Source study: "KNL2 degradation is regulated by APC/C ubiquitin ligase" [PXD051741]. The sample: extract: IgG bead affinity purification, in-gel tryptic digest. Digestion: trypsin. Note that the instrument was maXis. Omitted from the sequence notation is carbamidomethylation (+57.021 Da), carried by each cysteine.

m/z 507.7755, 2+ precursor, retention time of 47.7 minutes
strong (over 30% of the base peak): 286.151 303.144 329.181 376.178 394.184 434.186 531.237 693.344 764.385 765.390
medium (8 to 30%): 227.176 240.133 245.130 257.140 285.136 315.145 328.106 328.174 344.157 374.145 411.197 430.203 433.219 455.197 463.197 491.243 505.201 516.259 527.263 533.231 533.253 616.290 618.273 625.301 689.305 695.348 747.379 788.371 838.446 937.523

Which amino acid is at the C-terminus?
The residue is histidine (H).

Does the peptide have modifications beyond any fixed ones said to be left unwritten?
None to report.

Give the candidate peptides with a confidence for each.
LLVASPMFH, 99%

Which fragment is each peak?
y2 (303.144), y4 (531.237), y3 (434.186), int. SPMF (463.197), y2-H2O (285.136), y5 (618.273), y7 (788.371), y6 (689.305), b2 (227.176)

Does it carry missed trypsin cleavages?
Zero.

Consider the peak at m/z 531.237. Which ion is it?
The signal at m/z 531.237 is annotated y4: the last 4 residues (PMFH), charge 1+.

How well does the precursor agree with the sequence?
Using the theoretical m/z of 507.7757, one obtains an error of -0.4 ppm.

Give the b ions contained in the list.
b2.